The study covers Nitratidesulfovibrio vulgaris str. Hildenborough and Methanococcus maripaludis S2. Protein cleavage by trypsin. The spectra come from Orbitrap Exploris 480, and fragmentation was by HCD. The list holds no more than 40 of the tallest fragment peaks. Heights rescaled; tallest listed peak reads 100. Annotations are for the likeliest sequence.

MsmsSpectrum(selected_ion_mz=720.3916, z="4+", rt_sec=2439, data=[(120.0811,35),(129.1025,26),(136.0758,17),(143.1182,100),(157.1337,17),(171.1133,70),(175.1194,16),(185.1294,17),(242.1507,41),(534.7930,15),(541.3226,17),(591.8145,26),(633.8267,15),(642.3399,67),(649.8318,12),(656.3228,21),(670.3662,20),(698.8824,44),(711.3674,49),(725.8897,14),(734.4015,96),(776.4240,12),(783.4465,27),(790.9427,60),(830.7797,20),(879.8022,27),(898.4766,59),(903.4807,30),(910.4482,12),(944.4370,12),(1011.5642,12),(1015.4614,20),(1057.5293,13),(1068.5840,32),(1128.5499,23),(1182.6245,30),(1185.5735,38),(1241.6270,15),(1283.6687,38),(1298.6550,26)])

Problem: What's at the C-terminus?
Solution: Residue: arginine (R).

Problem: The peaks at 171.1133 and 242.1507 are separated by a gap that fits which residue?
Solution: The interval measures 71.0374 and matches alanine (A), residue mass 71.0371.

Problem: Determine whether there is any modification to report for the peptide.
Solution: No reportable modification.

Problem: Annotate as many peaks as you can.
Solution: 175.1194 y1 +R, 541.3226 y4 +THK, 670.3662 y5 +E, 783.4465 y6 +L, 898.4766 y7 +D, 1011.5642 y8 +I, 1068.5840 y9 +G, 534.7930 y9^2, 1182.6245 y10 +N, 591.8145 y10^2, 1283.6687 y11 +T, 642.3399 y11^2, 698.8824 y12^2 +I, 734.4015 y13^2 +A, 790.9427 y14^2 +I, 776.4240 y20^3, 830.7797 y21^3 +Y, 879.8022 y22^3 +F, 903.4807 y23^3 +A, 171.1133 b2 +GL, 242.1507 b3 +A, 1185.5735 b10, 1298.6550 b11 +I, 649.8318 b11^2, 633.8267 y11-17^2, 725.8897 y13-17^2, 143.1182 a2, 157.1337 LA-28 internal, 185.1294 LA internal, 120.0811 immonium F, 136.0758 immonium Y

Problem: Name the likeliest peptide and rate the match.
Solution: GLAFYTRFDNIIAITNGIDLETHKR
How sure: high, 99%
Also possible: none close

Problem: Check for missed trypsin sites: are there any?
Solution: missed=2; after R7 and K24.

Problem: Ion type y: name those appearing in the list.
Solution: y1, y4, y5, y6, y7, y8, y9, y10, y11, y12, y13, y14, y20, y21, y22 and y23.

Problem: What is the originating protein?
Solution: GTP cyclohydrolase III (gch3, Q6M066, Methanococcus maripaludis), residues 47 to 71.